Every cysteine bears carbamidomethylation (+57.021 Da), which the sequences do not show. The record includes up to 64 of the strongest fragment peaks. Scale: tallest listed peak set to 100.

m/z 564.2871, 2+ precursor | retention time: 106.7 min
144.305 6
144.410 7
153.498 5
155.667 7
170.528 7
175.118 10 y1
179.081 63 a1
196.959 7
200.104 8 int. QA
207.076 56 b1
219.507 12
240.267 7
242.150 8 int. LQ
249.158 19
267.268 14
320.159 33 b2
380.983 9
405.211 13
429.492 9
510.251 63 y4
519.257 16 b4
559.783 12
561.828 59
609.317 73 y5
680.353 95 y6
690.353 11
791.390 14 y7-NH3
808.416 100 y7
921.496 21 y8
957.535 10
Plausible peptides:
1. [+43.0058]-YLQAVGMFR (confident)
Mods: carbamylation on the N-terminus; Elemental formula: C51H78N14O13S; Source protein: Cytoplasmic aconitate hydratase (ACO1, P21399); Species: Homo sapiens; Residues the ladder does not order: G6-F8

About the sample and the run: The material is from Homo sapiens. Recorded for this sample: strain: NB4; material: cells; medium: RPMI-1640; method: label-free nanoLC-MS/MS, Q Exactive, Top10 HCD. The digest was prepared with trypsin. The experiment used HCD for fragmentation.